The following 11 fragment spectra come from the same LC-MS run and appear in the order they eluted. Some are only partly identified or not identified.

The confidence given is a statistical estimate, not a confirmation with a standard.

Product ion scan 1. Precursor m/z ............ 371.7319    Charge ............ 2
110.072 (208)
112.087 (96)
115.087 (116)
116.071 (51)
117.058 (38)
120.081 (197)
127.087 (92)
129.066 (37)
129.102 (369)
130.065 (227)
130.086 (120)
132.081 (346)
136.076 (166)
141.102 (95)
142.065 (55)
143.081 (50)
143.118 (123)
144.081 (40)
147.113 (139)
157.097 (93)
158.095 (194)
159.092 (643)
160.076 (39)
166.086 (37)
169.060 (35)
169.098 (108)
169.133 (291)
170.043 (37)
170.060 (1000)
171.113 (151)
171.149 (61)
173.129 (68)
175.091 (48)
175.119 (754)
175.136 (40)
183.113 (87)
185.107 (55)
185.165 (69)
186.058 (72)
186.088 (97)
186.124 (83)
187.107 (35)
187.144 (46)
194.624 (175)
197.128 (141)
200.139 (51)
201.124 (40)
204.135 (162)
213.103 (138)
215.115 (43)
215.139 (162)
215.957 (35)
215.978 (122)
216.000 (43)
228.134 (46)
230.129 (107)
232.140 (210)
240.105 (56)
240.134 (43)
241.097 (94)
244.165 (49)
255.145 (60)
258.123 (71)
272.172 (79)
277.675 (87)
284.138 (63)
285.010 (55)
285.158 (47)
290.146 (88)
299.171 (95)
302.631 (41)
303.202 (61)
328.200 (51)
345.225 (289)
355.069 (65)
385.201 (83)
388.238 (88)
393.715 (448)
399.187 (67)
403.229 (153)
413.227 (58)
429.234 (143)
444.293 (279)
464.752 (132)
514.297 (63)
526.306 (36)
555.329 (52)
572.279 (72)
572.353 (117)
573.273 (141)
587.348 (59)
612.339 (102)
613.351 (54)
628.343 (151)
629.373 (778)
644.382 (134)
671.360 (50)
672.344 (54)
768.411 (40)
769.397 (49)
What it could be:
1) IGQVIGR | highly likely, 95%
Share of listed intensity explained: 25%
Peak annotations: 629.37 [y6], 175.12 [y1], 345.23 [y3], 444.29 [y4], 232.14 [y2], 158.10 [y1-NH3], 171.11 [b2], 143.12 [a2], 572.35 [y5], 112.09 [immonium R-NH3], 299.17 [b3], 555.33 [y5-NH3], 328.20 [y3-NH3], 285.16 [internal GQV], 215.12 [y2-NH3]

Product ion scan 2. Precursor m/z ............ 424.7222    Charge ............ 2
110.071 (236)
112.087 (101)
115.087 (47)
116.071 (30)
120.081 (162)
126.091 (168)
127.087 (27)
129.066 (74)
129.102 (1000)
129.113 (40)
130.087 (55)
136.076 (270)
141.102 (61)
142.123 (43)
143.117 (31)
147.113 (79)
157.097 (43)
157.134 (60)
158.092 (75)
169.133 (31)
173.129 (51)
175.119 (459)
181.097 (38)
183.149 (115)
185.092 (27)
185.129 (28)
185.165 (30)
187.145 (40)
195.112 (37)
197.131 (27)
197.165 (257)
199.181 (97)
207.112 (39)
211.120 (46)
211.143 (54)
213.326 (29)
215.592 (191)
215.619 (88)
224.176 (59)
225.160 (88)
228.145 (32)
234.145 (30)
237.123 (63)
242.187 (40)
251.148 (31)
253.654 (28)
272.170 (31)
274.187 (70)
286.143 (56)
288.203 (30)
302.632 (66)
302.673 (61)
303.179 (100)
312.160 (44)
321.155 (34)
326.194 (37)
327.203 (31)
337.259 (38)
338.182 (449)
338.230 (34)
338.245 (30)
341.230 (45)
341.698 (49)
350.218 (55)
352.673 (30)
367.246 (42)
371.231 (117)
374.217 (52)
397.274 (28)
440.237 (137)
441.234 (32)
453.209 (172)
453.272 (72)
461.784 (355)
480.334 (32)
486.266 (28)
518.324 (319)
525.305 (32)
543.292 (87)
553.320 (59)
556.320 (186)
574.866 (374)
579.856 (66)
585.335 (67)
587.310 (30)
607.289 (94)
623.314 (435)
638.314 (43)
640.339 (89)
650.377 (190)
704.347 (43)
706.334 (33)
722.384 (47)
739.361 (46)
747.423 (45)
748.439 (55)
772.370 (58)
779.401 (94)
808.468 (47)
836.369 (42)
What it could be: unknown

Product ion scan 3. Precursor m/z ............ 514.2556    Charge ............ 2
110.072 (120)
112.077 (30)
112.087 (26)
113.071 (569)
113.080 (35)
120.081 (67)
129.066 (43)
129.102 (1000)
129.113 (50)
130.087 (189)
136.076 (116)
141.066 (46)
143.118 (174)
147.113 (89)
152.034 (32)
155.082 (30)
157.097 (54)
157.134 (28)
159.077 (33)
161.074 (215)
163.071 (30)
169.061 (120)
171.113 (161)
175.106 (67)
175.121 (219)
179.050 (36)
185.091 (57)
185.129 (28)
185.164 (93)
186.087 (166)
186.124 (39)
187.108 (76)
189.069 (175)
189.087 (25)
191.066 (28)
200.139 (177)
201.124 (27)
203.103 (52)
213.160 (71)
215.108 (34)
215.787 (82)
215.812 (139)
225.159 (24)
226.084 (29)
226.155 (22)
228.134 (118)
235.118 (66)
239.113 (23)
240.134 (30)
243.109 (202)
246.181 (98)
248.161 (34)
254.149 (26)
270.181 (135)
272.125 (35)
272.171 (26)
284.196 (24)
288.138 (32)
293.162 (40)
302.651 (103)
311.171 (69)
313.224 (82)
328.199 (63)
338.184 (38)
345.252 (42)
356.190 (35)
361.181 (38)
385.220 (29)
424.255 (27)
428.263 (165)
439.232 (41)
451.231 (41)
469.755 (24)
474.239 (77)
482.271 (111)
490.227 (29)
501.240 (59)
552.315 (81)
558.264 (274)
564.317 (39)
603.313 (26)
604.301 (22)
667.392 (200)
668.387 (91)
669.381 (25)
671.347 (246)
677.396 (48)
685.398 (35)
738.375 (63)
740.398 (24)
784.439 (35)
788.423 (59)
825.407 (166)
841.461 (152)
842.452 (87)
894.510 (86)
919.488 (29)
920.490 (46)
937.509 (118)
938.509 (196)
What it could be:
1) TTSADITYR | highly likely, 85%
2) none of these | less likely, 15%
Share of listed intensity explained: 12%
Peak annotations: 175.12 [y1], 825.41 [y7], 136.08 [immonium Y], 552.32 [y4], 175.11 [a2], 738.38 [y6], 185.09 [b2-H2O], 203.10 [b2], 129.11 [immonium R], 439.23 [y3], 361.18 [y6-NH3^2+], 338.18 [y2], 272.13 [b3-H2O], 112.09 [immonium R-NH3]

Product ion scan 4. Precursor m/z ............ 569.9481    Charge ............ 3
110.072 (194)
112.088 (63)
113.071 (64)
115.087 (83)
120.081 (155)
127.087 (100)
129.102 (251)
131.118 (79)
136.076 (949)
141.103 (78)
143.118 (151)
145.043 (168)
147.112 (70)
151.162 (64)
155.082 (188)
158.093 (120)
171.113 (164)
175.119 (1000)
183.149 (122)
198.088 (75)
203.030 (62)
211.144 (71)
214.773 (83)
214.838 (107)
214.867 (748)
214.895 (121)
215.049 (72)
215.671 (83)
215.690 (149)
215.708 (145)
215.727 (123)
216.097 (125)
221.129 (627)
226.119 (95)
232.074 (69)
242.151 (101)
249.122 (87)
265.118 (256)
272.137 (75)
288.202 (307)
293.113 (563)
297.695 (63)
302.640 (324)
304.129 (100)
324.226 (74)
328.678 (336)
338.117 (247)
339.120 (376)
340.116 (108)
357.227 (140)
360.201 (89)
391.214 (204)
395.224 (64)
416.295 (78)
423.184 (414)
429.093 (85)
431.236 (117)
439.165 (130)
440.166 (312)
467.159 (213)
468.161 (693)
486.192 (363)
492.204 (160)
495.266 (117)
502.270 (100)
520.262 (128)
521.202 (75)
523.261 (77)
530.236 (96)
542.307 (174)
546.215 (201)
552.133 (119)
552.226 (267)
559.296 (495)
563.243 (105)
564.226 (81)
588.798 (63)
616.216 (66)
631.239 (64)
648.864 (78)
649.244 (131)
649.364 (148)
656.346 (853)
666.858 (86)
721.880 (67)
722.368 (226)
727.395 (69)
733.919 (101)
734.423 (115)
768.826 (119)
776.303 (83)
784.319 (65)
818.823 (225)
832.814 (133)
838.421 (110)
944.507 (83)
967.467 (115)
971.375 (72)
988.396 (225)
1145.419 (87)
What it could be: not identified

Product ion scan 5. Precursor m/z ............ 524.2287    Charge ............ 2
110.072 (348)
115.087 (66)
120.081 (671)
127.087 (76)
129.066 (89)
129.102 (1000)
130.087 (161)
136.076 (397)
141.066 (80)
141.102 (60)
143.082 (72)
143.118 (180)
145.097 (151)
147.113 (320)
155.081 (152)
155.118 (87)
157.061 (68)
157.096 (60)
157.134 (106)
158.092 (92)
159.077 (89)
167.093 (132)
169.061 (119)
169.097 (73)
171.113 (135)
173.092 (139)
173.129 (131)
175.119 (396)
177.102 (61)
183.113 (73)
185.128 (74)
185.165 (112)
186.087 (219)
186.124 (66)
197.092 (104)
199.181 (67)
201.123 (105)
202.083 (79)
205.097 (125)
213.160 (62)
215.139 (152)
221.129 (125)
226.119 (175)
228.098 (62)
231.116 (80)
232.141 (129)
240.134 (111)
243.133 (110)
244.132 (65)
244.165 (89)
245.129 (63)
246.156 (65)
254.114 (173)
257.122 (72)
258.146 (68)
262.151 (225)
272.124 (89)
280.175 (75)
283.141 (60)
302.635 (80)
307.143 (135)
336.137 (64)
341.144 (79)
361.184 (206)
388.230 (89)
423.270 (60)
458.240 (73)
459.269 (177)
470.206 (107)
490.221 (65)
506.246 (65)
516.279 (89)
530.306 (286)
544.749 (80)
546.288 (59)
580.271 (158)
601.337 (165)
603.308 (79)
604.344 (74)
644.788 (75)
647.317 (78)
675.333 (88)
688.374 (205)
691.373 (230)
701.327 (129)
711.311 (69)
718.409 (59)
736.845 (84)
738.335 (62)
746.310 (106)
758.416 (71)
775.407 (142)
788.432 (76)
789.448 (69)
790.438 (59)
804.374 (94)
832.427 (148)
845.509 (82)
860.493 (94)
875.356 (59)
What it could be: unassigned

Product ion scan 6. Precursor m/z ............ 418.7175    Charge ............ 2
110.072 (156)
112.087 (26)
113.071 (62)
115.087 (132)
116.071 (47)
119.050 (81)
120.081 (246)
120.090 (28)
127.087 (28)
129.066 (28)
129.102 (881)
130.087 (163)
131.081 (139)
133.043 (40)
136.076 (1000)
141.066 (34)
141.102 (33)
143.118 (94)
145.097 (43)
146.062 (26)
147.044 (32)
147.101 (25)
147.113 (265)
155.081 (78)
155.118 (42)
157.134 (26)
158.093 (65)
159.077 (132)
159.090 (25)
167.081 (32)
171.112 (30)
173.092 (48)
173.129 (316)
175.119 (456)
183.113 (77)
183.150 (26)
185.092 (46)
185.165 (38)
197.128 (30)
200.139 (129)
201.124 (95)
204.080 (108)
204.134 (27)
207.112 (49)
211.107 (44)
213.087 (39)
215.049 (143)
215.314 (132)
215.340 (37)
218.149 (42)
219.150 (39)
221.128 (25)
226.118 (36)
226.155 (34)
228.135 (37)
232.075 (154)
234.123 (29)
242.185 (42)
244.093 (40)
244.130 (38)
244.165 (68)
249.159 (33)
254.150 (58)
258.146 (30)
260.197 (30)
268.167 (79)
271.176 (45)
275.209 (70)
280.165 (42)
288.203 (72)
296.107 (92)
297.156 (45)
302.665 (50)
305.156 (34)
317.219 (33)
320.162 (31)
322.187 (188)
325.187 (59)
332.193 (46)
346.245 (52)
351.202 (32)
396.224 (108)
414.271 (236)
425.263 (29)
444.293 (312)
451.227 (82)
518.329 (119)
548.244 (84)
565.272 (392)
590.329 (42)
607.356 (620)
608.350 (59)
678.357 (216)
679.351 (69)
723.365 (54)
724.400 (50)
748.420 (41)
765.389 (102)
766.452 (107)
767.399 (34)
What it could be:
1) ASLNEFR | highly likely, 95%
Share of listed intensity explained: 22%
Peak annotations: 175.12 [y1], 565.27 [y4], 120.08 [immonium F], 678.36 [y5], 322.19 [y2], 131.08 [a2], 159.08 [b2], 765.39 [y6], 548.24 [y4-NH3], 451.23 [y3], 244.17 [a3], 158.09 [y1-NH3], 254.15 [b3-H2O], 141.07 [b2-H2O], 112.09 [immonium R-NH3]

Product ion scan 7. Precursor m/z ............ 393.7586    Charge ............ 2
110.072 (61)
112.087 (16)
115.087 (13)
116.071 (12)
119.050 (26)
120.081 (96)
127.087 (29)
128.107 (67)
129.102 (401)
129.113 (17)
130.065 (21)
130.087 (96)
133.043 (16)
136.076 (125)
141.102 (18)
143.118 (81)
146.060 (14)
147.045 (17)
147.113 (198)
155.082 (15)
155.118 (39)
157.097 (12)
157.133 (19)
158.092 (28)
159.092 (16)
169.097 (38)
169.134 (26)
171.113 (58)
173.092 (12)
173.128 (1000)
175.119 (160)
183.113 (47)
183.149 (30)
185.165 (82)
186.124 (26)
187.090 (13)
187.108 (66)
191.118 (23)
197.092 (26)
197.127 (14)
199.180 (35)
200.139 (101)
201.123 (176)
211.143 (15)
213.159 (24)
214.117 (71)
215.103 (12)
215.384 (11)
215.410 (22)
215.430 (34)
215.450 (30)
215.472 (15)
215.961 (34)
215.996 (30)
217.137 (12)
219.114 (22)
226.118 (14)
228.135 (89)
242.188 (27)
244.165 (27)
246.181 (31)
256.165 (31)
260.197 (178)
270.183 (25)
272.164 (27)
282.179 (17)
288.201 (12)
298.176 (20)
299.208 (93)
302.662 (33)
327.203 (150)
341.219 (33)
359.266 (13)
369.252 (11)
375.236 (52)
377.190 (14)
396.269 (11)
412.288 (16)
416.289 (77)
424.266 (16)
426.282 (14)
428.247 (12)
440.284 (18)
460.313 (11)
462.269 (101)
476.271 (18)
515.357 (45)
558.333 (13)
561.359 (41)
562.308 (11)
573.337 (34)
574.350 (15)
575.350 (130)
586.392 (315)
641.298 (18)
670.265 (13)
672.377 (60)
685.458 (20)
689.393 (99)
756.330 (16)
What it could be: unknown
Seems to contain ions of: VNLSSIR/2 at m/z 394.74, with 175.12 [y1], 214.12 [b2], 288.20 [y2], 327.20 [b3], 375.24 [y3], 462.27 [y4], 575.35 [y5], 689.39 [y6]

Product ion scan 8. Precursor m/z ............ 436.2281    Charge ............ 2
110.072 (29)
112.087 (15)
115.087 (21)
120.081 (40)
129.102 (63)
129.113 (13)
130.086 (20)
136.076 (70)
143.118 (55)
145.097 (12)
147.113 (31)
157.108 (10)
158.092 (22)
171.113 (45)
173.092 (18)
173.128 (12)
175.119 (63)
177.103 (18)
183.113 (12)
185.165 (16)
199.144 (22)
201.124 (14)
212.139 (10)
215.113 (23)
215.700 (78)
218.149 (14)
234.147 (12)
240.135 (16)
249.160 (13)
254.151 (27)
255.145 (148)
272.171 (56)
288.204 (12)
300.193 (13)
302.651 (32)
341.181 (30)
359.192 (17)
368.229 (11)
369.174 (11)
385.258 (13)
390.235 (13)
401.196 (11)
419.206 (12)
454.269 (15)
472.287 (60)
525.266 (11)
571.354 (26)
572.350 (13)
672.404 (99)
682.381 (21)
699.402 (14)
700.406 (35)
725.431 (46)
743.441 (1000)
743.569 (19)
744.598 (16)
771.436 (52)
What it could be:
1) [-17.0265]-QKC[+57.0215]SPLR | highly likely, 85%
2) none of these | less likely, 15%
Share of listed intensity explained: 9%
Peak annotations: 175.12 [y1], 472.29 [y4], 158.09 [y1-NH3], 240.14 [b2], 112.09 [immonium R-NH3], 385.26 [y3], 129.11 [immonium R], 288.20 [y2], 368.23 [y3-NH3], 212.14 [a2], 157.11 [y1-H2O]

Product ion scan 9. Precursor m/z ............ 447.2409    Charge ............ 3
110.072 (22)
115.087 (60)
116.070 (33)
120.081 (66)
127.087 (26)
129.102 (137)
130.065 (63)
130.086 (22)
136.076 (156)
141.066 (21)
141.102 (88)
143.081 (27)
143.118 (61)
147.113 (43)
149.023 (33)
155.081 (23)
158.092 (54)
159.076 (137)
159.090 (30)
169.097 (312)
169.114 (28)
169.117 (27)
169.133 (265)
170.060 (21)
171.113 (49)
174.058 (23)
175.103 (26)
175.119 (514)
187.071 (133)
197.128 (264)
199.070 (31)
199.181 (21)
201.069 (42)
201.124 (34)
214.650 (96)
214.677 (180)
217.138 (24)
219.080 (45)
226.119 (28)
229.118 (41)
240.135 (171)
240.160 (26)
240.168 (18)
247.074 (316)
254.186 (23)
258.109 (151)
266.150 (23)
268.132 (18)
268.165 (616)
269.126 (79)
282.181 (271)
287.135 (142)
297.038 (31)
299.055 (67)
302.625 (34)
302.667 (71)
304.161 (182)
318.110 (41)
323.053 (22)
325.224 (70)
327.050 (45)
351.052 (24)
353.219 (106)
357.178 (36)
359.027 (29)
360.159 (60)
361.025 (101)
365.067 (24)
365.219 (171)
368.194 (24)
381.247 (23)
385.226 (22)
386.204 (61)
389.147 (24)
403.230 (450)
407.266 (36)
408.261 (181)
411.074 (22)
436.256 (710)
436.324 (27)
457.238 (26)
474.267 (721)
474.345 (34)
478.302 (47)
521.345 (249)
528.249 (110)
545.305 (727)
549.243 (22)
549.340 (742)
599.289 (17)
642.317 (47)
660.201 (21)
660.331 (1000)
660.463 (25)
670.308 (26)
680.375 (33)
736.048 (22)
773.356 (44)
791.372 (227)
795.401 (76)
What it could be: no reliable match

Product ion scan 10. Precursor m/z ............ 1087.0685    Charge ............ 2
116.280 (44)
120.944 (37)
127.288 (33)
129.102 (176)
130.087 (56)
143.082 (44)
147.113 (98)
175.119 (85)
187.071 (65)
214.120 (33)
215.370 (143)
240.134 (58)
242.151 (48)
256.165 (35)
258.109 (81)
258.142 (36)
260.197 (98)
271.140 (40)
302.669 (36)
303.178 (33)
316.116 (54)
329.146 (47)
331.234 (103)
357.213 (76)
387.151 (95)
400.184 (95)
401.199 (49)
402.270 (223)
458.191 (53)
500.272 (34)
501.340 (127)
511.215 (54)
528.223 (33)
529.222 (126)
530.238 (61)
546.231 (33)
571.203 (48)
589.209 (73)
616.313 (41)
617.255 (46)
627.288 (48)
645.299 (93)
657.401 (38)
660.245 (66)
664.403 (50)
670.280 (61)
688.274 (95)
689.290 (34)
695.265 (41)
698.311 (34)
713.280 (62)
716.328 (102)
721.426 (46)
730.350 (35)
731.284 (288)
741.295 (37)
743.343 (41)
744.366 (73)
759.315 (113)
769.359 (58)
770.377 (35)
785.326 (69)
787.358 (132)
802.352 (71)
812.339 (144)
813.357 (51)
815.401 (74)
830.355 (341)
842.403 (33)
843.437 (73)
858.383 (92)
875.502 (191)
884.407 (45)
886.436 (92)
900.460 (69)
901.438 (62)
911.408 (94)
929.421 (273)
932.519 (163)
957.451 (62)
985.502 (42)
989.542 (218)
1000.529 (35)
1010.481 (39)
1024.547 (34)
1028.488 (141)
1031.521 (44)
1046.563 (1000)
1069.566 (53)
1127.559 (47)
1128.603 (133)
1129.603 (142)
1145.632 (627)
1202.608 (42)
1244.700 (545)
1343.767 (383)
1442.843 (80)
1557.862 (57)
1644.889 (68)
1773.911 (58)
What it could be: no reliable match

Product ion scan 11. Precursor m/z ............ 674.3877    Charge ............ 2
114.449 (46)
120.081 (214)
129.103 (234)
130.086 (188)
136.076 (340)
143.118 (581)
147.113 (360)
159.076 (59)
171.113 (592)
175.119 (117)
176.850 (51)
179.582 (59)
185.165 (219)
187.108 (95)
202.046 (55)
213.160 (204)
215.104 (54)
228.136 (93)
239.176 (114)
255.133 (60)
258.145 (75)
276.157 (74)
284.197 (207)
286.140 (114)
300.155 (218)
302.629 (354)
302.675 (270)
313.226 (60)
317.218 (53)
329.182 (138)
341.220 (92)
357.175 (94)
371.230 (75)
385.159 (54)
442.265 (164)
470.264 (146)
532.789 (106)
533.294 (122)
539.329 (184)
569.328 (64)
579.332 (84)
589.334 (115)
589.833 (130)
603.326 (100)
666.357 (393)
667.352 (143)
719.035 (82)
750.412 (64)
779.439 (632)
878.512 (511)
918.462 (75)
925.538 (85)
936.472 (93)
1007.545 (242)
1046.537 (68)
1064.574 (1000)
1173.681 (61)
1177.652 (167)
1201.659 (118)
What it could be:
1) GLIGEVISRFEK | almost certain, 99%
Share of listed intensity explained: 71%
Peak annotations: 1064.57 [y9], 779.44 [y6], 171.11 [b2], 143.12 [a2], 878.51 [y7], 666.36 [y5], 147.11 [y1], 1007.55 [y8], 129.10 [y1-H2O], 185.17 [internal VI-CO], 300.16 [internal IGE], 120.08 [immonium F], 284.20 [b3], 213.16 [internal VI], 130.09 [y1-NH3], 1177.65 [y10], 442.27 [a5], 470.26 [b5], 589.83 [y10^2+ iso1], 533.29 [y9^2+ iso1], 1201.66 [b11], 589.33 [y10^2+], 286.14 [internal GEV], 532.79 [y9^2+], 341.22 [b4], 925.54 [b9], 579.33 [y4], 258.15 [y2-H2O], 276.16 [y2], 569.33 [b6], 313.23 [a4]

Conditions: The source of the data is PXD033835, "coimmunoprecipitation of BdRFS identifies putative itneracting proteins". Source species: Brachypodium distachyon. Experimental condition: material: leaf; health: healthy; extract: co-immunoprecipitation eluate, in-gel trypsin digest. The digesting enzyme was trypsin. Spectra from Q Exactive HF, fragmentation method HCD.